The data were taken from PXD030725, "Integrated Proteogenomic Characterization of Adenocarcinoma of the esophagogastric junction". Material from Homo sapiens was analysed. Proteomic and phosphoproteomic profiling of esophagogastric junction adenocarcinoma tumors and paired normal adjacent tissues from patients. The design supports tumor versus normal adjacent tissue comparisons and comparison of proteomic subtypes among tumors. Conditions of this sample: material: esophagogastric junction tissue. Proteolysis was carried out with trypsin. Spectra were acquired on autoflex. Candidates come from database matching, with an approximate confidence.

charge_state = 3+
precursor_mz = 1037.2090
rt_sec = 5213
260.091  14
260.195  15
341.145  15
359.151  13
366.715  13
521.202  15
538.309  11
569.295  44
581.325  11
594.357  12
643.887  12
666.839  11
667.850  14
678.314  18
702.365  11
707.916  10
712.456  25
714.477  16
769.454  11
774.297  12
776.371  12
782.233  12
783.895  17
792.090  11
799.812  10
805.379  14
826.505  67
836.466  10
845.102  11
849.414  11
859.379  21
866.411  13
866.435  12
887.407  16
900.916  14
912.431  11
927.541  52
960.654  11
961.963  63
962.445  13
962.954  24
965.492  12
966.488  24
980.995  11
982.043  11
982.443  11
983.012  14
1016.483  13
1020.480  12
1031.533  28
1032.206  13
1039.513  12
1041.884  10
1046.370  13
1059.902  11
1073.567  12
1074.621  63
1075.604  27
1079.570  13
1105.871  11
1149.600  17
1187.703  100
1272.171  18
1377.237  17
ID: DGSVPLPAEVLAGGC(+57.02)AGGSQVIFTNPLE(+14.02)IVK, 20% / DGSVPLPAEVLAGGC(+57.02)AGGSQVIFTNPLEIVK(+14.02), 15%
Too few site-determining ions to place the modification firmly.
Annotation, assuming the first:
y10: 1187.70
y7: 826.51
y9: 1074.62
y8: 927.54
b6: 569.30
parent-NH3³⁺: 1031.53
y6: 712.46
b12: 1149.60
b4-H2O: 341.15
b3: 260.09
b4: 359.15
y10²⁺: 594.36
y11²⁺: 643.89
b9: 866.44
b10: 965.49
internal-PAEVLA: 581.33
y19²⁺: 981.00
y12²⁺: 707.92